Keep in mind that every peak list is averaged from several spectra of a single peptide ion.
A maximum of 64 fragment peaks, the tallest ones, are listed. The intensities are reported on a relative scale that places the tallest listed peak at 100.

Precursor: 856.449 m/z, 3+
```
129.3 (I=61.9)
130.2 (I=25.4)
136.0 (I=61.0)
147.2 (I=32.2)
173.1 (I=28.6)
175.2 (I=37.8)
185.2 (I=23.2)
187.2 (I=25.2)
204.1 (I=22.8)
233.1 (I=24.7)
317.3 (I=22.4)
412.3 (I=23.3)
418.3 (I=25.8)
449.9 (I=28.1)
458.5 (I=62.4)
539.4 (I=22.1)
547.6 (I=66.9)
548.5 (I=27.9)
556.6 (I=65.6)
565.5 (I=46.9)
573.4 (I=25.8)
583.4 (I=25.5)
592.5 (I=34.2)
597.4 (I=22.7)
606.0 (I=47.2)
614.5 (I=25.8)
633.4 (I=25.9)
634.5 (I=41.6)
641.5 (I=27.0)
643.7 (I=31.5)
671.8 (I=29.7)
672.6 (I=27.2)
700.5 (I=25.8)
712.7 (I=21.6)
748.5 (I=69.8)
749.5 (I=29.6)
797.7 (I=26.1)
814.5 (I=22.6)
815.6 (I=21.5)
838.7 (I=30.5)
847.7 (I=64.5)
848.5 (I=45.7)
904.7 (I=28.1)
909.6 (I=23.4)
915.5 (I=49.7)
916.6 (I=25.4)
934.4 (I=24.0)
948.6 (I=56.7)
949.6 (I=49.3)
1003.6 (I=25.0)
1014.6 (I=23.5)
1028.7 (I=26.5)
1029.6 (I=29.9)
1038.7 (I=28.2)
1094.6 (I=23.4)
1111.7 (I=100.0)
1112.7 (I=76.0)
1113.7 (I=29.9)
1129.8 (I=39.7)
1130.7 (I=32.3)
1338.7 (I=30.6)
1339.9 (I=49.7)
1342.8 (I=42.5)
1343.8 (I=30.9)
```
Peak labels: 1112.7 y10 | 547.6 y5 | 458.5 b4 | 129.3 a1 or y1-H2O | 1339.9 y13 | 915.5 b8 | 949.6 y9 | 565.5 b10^2+ | 848.5 y8 | 1342.8 b13 | 634.5 y6 | 1129.8 b10 | 1130.7 b10 isotope | 147.2 y1 | 643.7 b12^2+ | 1343.8 b13 isotope | 1113.7 y10 isotope | 749.5 y7 | 548.5 y5 isotope | 1028.7 b9 | 700.5 b6 | 418.3 y4 | 916.6 b8 isotope | 1094.6 y10-H2O | 814.5 b7 | 317.3 y3
Candidates:
1) RLSTNQNTLTVGGLYTVDSQ[Deamidated]TAVK | probable
2) RLSTNQN[Deamidated]TLTVGGLYTVDSQTAVK | unlikely
Matched intensity: 44% | Bonds covered: 18 of 23 | Residues the ladder does not order: R1-T4, N5-Q6, A22-V23

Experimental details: Sample source (organism): Zea mays. Precursor fragmentation: HCD. Fragment tolerance: 0.5 m/z.